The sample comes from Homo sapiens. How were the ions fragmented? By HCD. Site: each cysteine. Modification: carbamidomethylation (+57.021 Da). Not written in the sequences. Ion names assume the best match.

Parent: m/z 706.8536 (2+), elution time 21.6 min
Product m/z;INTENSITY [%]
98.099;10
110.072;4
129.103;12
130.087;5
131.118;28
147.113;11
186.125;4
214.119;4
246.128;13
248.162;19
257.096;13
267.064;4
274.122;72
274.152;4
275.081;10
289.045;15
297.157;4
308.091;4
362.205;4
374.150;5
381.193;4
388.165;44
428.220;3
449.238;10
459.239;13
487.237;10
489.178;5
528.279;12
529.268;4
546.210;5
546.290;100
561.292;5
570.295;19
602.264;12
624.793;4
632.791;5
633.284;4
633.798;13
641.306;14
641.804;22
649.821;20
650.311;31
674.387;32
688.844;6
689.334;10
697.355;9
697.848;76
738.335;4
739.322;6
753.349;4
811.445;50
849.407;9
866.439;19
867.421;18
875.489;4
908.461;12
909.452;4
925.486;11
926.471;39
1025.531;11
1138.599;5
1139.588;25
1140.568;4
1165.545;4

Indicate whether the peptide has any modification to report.
Yes (deamidation on N5).

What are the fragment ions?
147.113 y1 +K, 248.162 y2 +T, 362.205 y3 +N, 449.238 y4 +S, 546.290 y5 +P, 674.387 y6 +K, 811.445 y7 +H, 926.471 y8 +N(+0.98), 1025.531 y9 +V, 1139.588 y10 +N, 570.295 y10++, 650.311 y11++ +C, 274.122 b2 +IC, 388.165 b3 +N, 487.237 b4 +V, 602.264 b5 +N(+0.98), 739.322 b6 +H, 867.421 b7 +K, 1165.545 b10 +PSN, 633.798 b11++ +T, 129.103 y1-H2O, 130.087 y1-NH3, 528.279 y5-H2O, 529.268 y5-NH3, 908.461 y8-H2O, 909.452 y8-NH3, 561.292 y10-H2O++, 641.306 y11-H2O++, 641.804 y11-NH3++, 849.407 b7-H2O, 624.793 b11-H2O++, 246.128 a2, 459.239 a4, 697.848 prec-H2O++, 186.125 internal-NV-CO, 214.119 internal-NV, 275.081 internal-CN, 374.150 internal-CNV, 489.178 internal-CNVN(+0.98), 110.072 immonium H

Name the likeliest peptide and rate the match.
#1 ICNVN(+0.98)HKPSNTK (almost certain)

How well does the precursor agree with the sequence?
Calculated m/z 706.8512 implies an error of +3.4 ppm.